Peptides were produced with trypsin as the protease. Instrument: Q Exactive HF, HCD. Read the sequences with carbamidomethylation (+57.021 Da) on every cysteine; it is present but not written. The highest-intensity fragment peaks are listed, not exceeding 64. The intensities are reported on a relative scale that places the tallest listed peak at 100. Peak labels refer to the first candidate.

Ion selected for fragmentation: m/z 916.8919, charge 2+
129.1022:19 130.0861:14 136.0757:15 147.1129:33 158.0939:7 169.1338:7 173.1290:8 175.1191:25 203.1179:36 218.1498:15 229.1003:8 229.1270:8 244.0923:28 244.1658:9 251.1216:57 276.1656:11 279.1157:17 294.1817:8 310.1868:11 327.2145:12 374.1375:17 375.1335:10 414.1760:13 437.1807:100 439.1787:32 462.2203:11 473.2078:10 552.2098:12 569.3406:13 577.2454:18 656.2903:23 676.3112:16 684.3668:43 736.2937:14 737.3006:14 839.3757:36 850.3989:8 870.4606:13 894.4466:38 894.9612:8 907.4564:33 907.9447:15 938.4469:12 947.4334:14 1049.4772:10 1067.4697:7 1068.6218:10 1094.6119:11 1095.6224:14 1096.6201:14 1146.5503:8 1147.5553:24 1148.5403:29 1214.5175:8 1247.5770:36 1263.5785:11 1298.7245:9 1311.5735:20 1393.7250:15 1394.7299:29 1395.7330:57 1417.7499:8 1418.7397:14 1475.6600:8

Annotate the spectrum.
| m/z | ion |
|---|---|
| 147.1129 | y1 +K |
| 218.1498 | y2 +A |
| 462.2203 | y4 +DE |
| 577.2454 | y5 +D |
| 676.3112 | y6 +V |
| 839.3757 | y7 +Y |
| 938.4469 | y8 +V |
| 1214.5175 | y10 +M(+15.99)E |
| 1311.5735 | y11 +P |
| 656.2903 | y11(2+) |
| 279.1157 | b2 +FM |
| 129.1022 | y1-H2O |
| 130.0861 | y1-NH3 |
| 1049.4772 | y9-H2O |
| 1247.5770 | y11-CH4SO |
| 251.1216 | a2 |
| 374.1375 | internal-PM(+15.99)E |
| 375.1335 | internal-MQD |
| 473.2078 | internal-PM(+15.99)EV |
| 136.0757 | imm Y |

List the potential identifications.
{"FMQDPM(+15.99)EVYVDDEAK": "near certain"}

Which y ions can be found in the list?
y1, y2, y4, y5, y6, y7, y8, y10 and y11.

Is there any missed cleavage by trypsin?
No, none.

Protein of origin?
Spliceosome RNA helicase DDX39B homolog (hel-1, Q18212, Caenorhabditis elegans), residues 238 to 252.